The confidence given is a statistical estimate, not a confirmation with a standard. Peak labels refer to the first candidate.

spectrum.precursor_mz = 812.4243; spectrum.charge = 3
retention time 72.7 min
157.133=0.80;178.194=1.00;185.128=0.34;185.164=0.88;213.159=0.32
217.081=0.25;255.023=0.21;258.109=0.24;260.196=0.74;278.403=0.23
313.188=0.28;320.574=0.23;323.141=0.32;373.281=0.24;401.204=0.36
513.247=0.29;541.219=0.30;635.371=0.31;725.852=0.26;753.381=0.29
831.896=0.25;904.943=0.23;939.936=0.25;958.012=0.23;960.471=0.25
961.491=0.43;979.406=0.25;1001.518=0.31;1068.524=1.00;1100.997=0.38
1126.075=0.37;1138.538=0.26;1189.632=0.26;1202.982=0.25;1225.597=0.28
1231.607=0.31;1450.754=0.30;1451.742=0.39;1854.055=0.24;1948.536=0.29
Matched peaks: 260.20 = y2, 373.28 = y3, 1225.60 = y10, 1450.75 = y12, 904.94 = y15++, 961.49 = y16++, 1126.08 = y19++, 185.13 = b2, 401.20 = b4, 157.13 = a2
Peptide: ALDTLLEQTPKEDDEHQVIIK - 90%
Modified residues: none | Formula: C106H175N27O38 | Backbone bonds with an ion: 8 of 20 | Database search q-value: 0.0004 | Organism: Homo sapiens | Observed mass: 2434.251 Da

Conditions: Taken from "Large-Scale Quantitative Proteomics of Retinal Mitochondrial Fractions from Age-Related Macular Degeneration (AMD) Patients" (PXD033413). This sample is of Homo sapiens origin. Sample details: material: retinal pigment epithelium, organelle-enriched fraction; clinical group: no AMD (Minnesota Grading System stage 1). Proteolysis was carried out with trypsin. The experiment used Orbitrap Fusion Lumos as its mass spectrometer.